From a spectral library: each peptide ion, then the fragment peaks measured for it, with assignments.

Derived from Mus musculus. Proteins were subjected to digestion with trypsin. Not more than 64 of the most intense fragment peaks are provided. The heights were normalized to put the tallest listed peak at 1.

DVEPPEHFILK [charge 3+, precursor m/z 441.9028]
mass=144.081 rel=1.00 / mass=187.107 rel=0.27 assignment=a2 / mass=106.050 rel=0.24 / mass=171.091 rel=0.21 / mass=120.081 rel=0.12 assignment=imm F
mass=635.397 rel=0.10 / mass=182.060 rel=0.10 / mass=193.082 rel=0.10 / mass=346.154 rel=0.08 / mass=329.128 rel=0.08
mass=175.119 rel=0.07 / mass=110.071 rel=0.07 assignment=imm H / mass=170.060 rel=0.07 / mass=175.071 rel=0.07 / mass=129.102 rel=0.06 assignment=y1-H2O
mass=147.113 rel=0.06 assignment=y1 / mass=490.781 rel=0.05 assignment=y8 2+ / mass=157.061 rel=0.05 / mass=388.150 rel=0.05 / mass=187.143 rel=0.05 assignment=y3 2+
mass=231.094 rel=0.05 / mass=289.113 rel=0.05 / mass=345.141 rel=0.05 / mass=883.500 rel=0.05 assignment=y7 / mass=104.053 rel=0.05
mass=318.159 rel=0.05 / mass=416.144 rel=0.04 / mass=369.220 rel=0.04 / mass=244.092 rel=0.04 / mass=447.202 rel=0.04
mass=215.102 rel=0.04 assignment=b2 / mass=385.247 rel=0.04 / mass=130.086 rel=0.04 assignment=y1-NH3 / mass=202.082 rel=0.04 / mass=290.097 rel=0.04
mass=181.096 rel=0.03 / mass=136.075 rel=0.03 / mass=260.195 rel=0.03 assignment=y2 / mass=102.055 rel=0.03 assignment=imm E / mass=609.830 rel=0.03
mass=576.246 rel=0.03 / mass=669.214 rel=0.03 / mass=304.129 rel=0.03 / mass=287.100 rel=0.03 / mass=159.092 rel=0.03
mass=272.084 rel=0.03 / mass=199.086 rel=0.03 / mass=512.181 rel=0.03 / mass=301.133 rel=0.03 / mass=101.071 rel=0.02
mass=876.448 rel=0.02 / mass=269.092 rel=0.02 / mass=272.171 rel=0.02 / mass=546.300 rel=0.02 assignment=y9-H2O 2+ / mass=259.108 rel=0.02
mass=785.503 rel=0.02 / mass=271.103 rel=0.02 / mass=142.086 rel=0.02 / mass=199.107 rel=0.02 / mass=351.203 rel=0.02
mass=127.087 rel=0.02 / mass=832.398 rel=0.02 / mass=226.082 rel=0.02 / mass=130.065 rel=0.02
Confidence: 99%